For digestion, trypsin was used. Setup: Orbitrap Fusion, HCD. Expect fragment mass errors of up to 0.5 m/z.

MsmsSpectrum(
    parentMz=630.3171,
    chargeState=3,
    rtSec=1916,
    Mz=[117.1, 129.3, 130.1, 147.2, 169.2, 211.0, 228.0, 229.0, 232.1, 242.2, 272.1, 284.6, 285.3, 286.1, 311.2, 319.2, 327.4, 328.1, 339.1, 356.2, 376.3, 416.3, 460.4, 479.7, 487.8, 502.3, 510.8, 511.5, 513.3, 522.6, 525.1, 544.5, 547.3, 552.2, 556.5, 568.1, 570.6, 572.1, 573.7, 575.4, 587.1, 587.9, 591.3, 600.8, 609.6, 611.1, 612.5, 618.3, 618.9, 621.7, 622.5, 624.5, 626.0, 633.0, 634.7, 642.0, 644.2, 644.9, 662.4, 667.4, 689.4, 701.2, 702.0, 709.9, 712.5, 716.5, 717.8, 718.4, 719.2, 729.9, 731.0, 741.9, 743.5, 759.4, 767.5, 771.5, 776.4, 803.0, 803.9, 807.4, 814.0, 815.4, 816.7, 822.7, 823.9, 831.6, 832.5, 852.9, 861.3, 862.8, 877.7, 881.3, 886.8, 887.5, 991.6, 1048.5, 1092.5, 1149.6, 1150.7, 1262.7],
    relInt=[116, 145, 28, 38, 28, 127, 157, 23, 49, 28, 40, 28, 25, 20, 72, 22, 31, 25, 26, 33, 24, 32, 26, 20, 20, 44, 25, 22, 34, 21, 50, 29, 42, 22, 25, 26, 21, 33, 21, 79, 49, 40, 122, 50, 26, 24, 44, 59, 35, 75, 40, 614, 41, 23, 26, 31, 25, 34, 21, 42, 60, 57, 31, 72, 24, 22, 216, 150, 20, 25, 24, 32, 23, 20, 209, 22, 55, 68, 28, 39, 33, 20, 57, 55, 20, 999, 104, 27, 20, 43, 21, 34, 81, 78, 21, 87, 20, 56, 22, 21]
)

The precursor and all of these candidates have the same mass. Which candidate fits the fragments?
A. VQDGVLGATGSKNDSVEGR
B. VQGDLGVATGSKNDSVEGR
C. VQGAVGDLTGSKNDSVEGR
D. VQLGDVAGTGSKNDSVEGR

VQGAVGDLTGSKNDSVEGR (C). b and y ions that find a matching peak: 14 for A, 17 for B, 19 for C and 14 for D.

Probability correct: 99%
Fragment ions: y17 2+ (831.6), precursor-H2O 3+ (624.5), y14 2+ (717.8), y15 2+ (767.5), b2 (228.0), b2-NH3 (211.0), y10 (1048.5), y18-H2O 2+ or y18-NH3 2+ (886.8), y16 2+ (803.0), y13 2+ (689.4), y11 (1149.6), y7 (776.4), y2 (232.1), y5 (547.3), b4 (356.2), y4 (460.4), b3 (285.3), y11 isotope (1150.7), y9 (991.6), y12 (1262.7), y6 (662.4)